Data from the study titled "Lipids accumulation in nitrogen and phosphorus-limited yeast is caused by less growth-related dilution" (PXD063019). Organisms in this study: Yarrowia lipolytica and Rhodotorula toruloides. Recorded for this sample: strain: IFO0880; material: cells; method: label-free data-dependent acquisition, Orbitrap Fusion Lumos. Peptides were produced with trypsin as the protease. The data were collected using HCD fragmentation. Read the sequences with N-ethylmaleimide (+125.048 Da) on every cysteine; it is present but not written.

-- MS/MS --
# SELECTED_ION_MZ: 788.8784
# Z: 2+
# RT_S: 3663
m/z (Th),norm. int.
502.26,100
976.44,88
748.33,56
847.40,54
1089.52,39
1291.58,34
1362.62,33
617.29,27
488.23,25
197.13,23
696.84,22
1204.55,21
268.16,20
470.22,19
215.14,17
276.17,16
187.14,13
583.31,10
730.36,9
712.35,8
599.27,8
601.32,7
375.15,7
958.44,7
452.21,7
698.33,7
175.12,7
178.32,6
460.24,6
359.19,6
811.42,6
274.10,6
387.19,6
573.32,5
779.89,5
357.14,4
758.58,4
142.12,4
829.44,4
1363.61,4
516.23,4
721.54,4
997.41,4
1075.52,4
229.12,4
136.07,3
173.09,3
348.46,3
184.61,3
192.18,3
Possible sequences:
#1 LTASDIEVMDPETR [99%]
Chemical formula: C65H109N17O26S
Theoretical neutral mass: 1575.7450 Da
Precursor neutral mass: 1575.742 Da
Peak annotations:
173.09 → int. TA
175.12 → y1
187.14 → a2
197.13 → b2-H2O
215.14 → b2
229.12 → int. DI
268.16 → b3-H2O
274.10 → int. ASD
276.17 → y2
375.15 → int. TASD
387.19 → int. ASDI
460.24 → a5
470.22 → b5-H2O
488.23 → b5
502.26 → y4
583.31 → b6-H2O
599.27 → y5-H2O
601.32 → b6
617.29 → y5
712.35 → b7-H2O
730.36 → b7
748.33 → y6
811.42 → b8-H2O
829.44 → b8
847.40 → y7
958.44 → y8-H2O
976.44 → y8
1089.52 → y9
1204.55 → y10
1291.58 → y11
1362.62 → y12